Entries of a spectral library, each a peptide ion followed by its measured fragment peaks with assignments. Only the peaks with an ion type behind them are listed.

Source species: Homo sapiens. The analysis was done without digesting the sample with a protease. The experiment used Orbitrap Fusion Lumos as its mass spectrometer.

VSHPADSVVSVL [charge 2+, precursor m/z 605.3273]
110.071 2 imm(H)
132.102 2 y1
159.112 11 a2
169.097 4 b2-H2O
187.107 14 b2
231.170 11 y2
324.166 4 b3
388.187 3 b8-H2O++
397.192 3 b8++
481.239 9 b10-H2O++
490.245 4 b10++
607.281 3 b6
694.314 15 b7
775.375 23 b8-H2O
793.381 43 b8
892.453 21 b9
961.470 100 b10-H2O
979.481 18 b10
Assignment confidence: very high

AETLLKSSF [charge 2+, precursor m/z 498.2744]
102.055 7 imm(E)
120.081 18 imm(F)
166.086 22 y1
173.092 71 a2
175.072 3 internal-SS
187.144 18 internal-TL-CO
197.129 3 internal-TL-H2O
201.087 68 b2
215.139 15 internal-TL
242.186 24 internal-LK
253.118 6 y2
284.123 13 b3-H2O
302.134 22 b3
328.222 11 internal-TLL
329.219 3 internal-LKS
340.149 3 y3
347.710 5 y6++
397.208 8 b4-H2O
415.219 4 b4
442.303 3 internal-LLKS
450.231 3 y4-H2O
456.318 8 internal-TLLK
468.244 57 y4
581.328 90 y5
694.413 37 y6
725.420 5 b7-H2O
743.427 4 b7
777.447 7 y7-H2O
795.460 100 y7
812.448 8 b8-H2O
906.491 6 y8-H2O
Assignment confidence: very high

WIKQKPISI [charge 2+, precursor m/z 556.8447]
159.091 8 imm(W)
201.123 1 y2-H2O
219.134 4 y2
272.175 19 a2
300.170 5 b2
385.255 2 internal-KQK
429.270 5 y4
667.411 1 y6-H2O
668.398 2 y6-NH3
684.418 2 b5
685.423 6 y6
795.507 3 y7-H2O
796.492 1 y7-NH3
813.518 41 y7
866.563 3 a7
877.530 8 b7-NH3
894.555 11 b7
926.602 9 y8
981.587 5 b8
1112.680 100 precursor
Assignment confidence: very high